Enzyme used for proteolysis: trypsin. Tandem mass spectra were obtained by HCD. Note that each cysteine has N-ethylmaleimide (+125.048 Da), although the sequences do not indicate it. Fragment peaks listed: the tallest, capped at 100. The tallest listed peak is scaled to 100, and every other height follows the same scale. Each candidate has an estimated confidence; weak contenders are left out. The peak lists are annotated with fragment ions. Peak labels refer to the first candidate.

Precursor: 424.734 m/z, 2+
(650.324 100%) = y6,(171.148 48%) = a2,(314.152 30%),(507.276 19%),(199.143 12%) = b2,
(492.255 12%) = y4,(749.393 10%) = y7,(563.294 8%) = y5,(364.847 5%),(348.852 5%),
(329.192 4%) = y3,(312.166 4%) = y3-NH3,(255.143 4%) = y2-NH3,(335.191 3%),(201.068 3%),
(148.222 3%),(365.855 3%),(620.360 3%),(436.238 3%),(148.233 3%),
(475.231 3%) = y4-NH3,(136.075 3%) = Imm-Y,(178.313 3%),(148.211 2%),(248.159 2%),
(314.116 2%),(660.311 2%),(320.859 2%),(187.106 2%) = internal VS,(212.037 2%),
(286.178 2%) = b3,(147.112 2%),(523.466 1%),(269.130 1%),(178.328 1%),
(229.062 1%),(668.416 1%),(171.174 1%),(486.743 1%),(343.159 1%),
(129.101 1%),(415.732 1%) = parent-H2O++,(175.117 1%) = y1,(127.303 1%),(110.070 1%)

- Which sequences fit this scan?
  * VVSAYGPR: 99%

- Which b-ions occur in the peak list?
  b2 and b3.

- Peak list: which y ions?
  y1, y3, y4, y5, y6 and y7.